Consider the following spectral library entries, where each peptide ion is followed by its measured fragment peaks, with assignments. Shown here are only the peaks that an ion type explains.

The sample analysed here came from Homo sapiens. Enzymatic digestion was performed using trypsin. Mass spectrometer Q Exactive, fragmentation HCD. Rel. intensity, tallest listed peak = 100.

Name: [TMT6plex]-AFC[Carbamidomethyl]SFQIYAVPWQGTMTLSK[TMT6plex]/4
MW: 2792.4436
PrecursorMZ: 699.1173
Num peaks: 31
120.0809 62 imm. F
136.0756 33 imm. Y
159.0916 16 imm. W
207.1128 11 SF-CO internal
230.1700 25 tag ion
235.1074 12 SF internal
256.1441 32 PW-CO internal
276.1343 9 FQ internal
277.1543 10 IY internal
284.1389 47 PW internal
301.2070 12 b1
376.2754 46 y1
412.1977 27 PWQ internal
448.2755 15 b2
463.3074 100 y2
576.3916 32 y3
608.3068 28 b3
667.3439 9 a4
677.3273 33 b4-H2O
677.4380 38 y4
695.3381 67 b4
808.4800 21 y5
814.4099 14 a5
842.4064 36 b5
942.4706 11 a6
966.5483 19 y7
970.4644 76 b6
1083.5503 19 b7
1094.6155 9 y8
1246.6194 9 b8
1317.6475 9 b9
Confidence: 99%

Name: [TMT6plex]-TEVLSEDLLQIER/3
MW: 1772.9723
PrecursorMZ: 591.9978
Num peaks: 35
175.1190 41 y1
189.0870 9 SE-CO internal
199.0716 7 SE-H2O internal
201.1237 10 LS internal
214.1551 6 LQ-CO internal
217.0821 15 SE internal
229.1183 6 EV internal
230.1703 12 tag ion
242.1498 16 LQ internal
245.0768 5 ED internal
287.1350 8 y2-NH3
304.1617 15 y2
331.2181 12 b1
332.1089 19 SED internal
417.2457 26 y3
432.2657 12 a2
460.2606 91 b2
527.2941 12 y4-H2O
528.2762 11 y4-NH3
531.3345 22 a3
545.3047 44 y4
559.3293 100 b3
644.4182 7 a4
658.3889 49 y5
672.4136 51 b4
741.4351 19 b5-H2O
759.4457 15 b5
771.4733 23 y6
886.5001 22 y7
888.4902 6 b6
985.5038 5 b7-H2O
1003.5153 62 b7
1015.5436 7 y8
1102.5745 12 y9
1116.6001 6 b8
Confidence: 99%

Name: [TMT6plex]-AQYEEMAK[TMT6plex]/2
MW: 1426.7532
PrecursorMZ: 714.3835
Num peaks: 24
230.1701 100 tag ion
273.2121 24 a1
301.2075 47 b1
376.2758 33 y1
401.2715 10 a2
429.2660 46 b2
447.3132 23 y2
564.3342 14 a3
578.3544 26 y3
592.3292 18 b3
689.3865 3 y4-H2O
693.3771 7 a4
705.8728 7 parent-NH3^2+
707.3973 19 y4
721.3716 28 b4
818.4257 5 y5-H2O
822.4166 11 a5
836.4366 16 y5
850.4136 42 b5
981.4581 20 b6
999.5042 16 y6
1052.4917 16 b7
1110.5417 6 y7-NH3
1127.5608 9 y7
Confidence: 99%

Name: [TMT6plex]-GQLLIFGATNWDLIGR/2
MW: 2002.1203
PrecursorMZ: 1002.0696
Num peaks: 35
120.0809 9 imm. F
158.0923 8 y1-NH3
159.0915 11 imm. W
175.1190 22 y1
215.1139 11 y2-NH3
230.1702 45 tag ion
232.1403 12 y2
259.1964 8 a1
287.1916 35 b1
345.2242 8 y3
387.2556 30 a2
415.2504 86 b2
458.3087 91 y4
500.3400 40 a3
528.3342 83 b3
573.3367 8 y5
613.4231 20 a4
641.4187 100 b4
726.5077 12 a5
754.5027 60 b5
759.4177 7 y6
856.4302 7 y7-NH3
901.5717 21 b6
958.5898 15 b7
974.5026 7 y8
1029.6207 10 b8
1102.5625 23 y10
1244.7205 8 b10
1249.6329 37 y11
1362.7185 24 y12
1363.7186 27 y12 13C
1475.8031 15 y13
1476.8057 21 y13 13C
1545.8218 9 b12
1588.8868 11 y14
Confidence: 99%

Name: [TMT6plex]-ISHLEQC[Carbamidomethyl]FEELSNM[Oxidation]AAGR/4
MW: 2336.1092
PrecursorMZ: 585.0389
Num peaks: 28
120.0810 63 imm. F
133.0430 13 imm. C(cam)
175.1189 22 y1
230.1701 66 tag ion
232.1402 23 y2
277.1180 15 FE internal
280.1113 24 C[Carbamidomethyl]F-CO internal
284.1761 45 b3^2+
308.1063 12 C[Carbamidomethyl]F internal
315.2596 12 a1
340.7182 20 b4^2+
343.2543 27 b1
374.2144 19 y4
405.2392 43 b5^2+
430.2862 58 b2
469.2683 34 b6^2+
539.3500 27 a3
549.2838 22 b7^2+
549.3347 15 b3-H2O
567.3452 100 b3
571.2928 20 y6-CH4SO
658.3269 51 y7-CH4SO
680.4288 22 b4
687.3389 13 b9^2+
771.4099 27 y8-CH4SO
809.4731 20 b5
900.4534 18 y9-CH4SO
1029.4960 12 y10-CH4SO
Confidence: 90%